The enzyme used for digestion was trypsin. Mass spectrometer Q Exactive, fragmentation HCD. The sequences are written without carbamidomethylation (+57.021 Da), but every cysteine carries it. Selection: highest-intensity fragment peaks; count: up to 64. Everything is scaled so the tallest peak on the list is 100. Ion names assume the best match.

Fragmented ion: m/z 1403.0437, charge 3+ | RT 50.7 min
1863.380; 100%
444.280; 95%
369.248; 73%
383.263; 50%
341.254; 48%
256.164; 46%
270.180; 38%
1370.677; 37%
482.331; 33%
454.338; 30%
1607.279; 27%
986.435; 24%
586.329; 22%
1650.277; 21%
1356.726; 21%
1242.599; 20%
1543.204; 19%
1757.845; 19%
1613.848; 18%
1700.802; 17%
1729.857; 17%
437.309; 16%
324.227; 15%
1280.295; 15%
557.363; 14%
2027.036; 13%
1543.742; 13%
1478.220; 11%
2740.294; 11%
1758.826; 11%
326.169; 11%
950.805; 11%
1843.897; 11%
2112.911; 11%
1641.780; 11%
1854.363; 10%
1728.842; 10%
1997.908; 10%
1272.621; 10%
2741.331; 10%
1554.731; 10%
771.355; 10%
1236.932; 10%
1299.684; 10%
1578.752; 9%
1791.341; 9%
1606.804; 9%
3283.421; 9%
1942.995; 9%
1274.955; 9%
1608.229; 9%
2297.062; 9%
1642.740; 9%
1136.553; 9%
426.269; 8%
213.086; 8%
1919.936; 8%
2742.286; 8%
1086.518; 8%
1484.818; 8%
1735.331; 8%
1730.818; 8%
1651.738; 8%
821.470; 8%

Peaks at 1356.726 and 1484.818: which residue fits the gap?
The separation is 128.092, consistent with lysine (K) at residue mass 128.095.

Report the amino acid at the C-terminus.
That is lysine (K).

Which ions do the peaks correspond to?
y4 = 444.280, y5 +I = 557.363, y7 +TY = 821.470, y11 = 1299.684, y12 +G = 1356.726, y13 +K = 1484.818, y14 +E = 1613.848, y16 +DD = 1843.897, y17 +V = 1942.995, y19++ +ND = 1086.518, y22++ +CLV = 1272.621, y24++ +PV = 1370.677, y26++ +SQ = 1478.220, y29++ +GAE = 1606.804, y30++ +S = 1650.277, y31++ +T = 1700.802, y34++ +PDL = 1863.380, y35++ +L = 1919.936, b3 +VGV = 256.164, b4 +I = 369.248, b5 +L = 482.331, y4-H2O = 426.269, y5-H2O++ = 270.180, y30-NH3++ = 1641.780, y34-H2O++ = 1854.363, b33-H2O++ = 1735.331, a4 = 341.254, a5 = 454.338, int. PD = 213.086, int. ILP = 324.227, int. LPD = 326.169, int. GVIL = 383.263

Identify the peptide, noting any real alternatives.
{"VGVILPDLTSGAESQPVCLVNDVDDEKGPAYFTYIPSLK": "99%"}